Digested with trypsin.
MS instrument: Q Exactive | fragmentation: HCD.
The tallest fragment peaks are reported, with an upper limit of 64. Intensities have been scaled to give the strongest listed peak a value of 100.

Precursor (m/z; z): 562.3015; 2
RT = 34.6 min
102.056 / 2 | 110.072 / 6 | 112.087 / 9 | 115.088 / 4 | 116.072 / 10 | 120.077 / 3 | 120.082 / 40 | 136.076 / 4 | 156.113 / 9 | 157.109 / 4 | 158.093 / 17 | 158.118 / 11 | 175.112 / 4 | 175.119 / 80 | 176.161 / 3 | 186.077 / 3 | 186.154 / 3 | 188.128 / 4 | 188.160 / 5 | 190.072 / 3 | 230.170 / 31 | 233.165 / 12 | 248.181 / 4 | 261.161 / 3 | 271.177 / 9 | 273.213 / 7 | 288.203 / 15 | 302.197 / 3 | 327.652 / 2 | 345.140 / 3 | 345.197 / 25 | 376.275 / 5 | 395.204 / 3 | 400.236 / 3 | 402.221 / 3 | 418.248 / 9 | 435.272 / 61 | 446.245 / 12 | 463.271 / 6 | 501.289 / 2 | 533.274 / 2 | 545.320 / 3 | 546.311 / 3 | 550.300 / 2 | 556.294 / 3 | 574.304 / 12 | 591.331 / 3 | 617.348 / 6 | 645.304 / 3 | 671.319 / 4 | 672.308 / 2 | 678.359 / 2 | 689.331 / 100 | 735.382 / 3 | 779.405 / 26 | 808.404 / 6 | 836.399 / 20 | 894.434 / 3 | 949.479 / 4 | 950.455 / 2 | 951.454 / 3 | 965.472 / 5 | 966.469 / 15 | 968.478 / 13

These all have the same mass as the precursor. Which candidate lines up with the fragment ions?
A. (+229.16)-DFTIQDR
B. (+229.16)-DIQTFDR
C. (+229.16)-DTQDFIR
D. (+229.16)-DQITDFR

Choose C, (+229.16)-DTQDFIR. Series b and y, matched ions: 4 for A, 4 for B, 12 for C and 4 for D.

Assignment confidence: 99%
Matched peaks: {"112.087": "Imm-R-NH3", "120.082": "Imm-F", "157.109": "y1-H2O", "158.093": "y1-NH3", "175.119": "y1", "230.170": "intact tag", "233.165": "int FI-CO", "261.161": "int FI", "271.177": "y2-NH3", "288.203": "y2", "345.140": "int TQD", "345.197": "b1", "418.248": "a2", "435.272": "y3", "446.245": "b2", "533.274": "y4-NH3", "546.311": "a3", "550.300": "y4", "556.294": "b3-H2O", "574.304": "b3", "671.319": "b4-H2O", "672.308": "b4-NH3", "678.359": "y5", "689.331": "b4", "779.405": "y6", "808.404": "a5", "836.399": "b5", "949.479": "b6"}